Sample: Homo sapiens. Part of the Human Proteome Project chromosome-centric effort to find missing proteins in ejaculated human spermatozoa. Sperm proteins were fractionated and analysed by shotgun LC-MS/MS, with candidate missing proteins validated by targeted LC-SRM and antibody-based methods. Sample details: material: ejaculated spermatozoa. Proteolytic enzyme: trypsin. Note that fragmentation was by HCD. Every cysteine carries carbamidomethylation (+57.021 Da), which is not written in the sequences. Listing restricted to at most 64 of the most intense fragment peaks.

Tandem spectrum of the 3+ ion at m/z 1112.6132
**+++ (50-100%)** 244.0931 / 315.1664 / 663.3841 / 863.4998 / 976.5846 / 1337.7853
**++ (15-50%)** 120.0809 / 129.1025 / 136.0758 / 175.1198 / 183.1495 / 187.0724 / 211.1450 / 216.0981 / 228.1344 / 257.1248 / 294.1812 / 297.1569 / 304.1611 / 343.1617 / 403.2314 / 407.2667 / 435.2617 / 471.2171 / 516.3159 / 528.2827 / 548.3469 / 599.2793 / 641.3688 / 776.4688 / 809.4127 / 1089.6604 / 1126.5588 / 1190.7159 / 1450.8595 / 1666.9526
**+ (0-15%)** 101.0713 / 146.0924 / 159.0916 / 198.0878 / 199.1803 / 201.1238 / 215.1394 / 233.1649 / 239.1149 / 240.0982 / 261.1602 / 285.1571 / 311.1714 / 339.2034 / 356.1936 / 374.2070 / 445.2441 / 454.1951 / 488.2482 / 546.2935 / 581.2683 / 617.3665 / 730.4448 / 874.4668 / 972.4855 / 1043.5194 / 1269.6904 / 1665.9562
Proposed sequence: DAGVQQPIYATISAGVVNTIFTLLSLFLVER, 99%
Molecular formula: C154H247N37O45
Monoisotopic mass: 3334.8177 Da
Error: +0.0 ppm
Bond coverage: 21 of 30
Protein match: Solute carrier family 2, facilitated glucose transporter member 14 (SLC2A14, Q8TDB8)
Protein's organism: Homo sapiens
Order not fixed by the main ion series: D1-A2, P7-I8, T11-V17, N18-T19
Assignments: 101.0713 = Q immonium, 120.0809 = F immonium, 136.0758 = Y immonium, 175.1198 = y1, 183.1495 = int(PI-CO), 187.0724 = b2, 201.1238 = int(IS), 211.1450 = int(PI), 215.1394 = int(TI), 216.0981 = a3, 228.1344 = int(VQ), 233.1649 = int(IF-CO), 244.0931 = b3, 257.1248 = int(QQ), 261.1602 = int(IF), 285.1571 = int(GVQ), 304.1611 = y2, 315.1664 = a4, 339.2034 = int(QPI), 343.1617 = b4, 356.1936 = int(VQQ), 374.2070 = int(PIY), 403.2314 = y3, 445.2441 = int(PIYA), 454.1951 = b5-NH3, 471.2171 = b5, 516.3159 = y4, 546.2935 = int(PIYAT), 581.2683 = b6-H2O, 599.2793 = b6, 663.3841 = y5, 776.4688 = y6, 809.4127 = b8, 863.4998 = y7, 972.4855 = b9, 976.5846 = y8, 1043.5194 = b10, 1089.6604 = y9, 1126.5588 = b11-H2O, 1190.7159 = y10, 1337.7853 = y11, 1450.8595 = y12, 1665.9562 = y14, 1666.9526 = y14 13C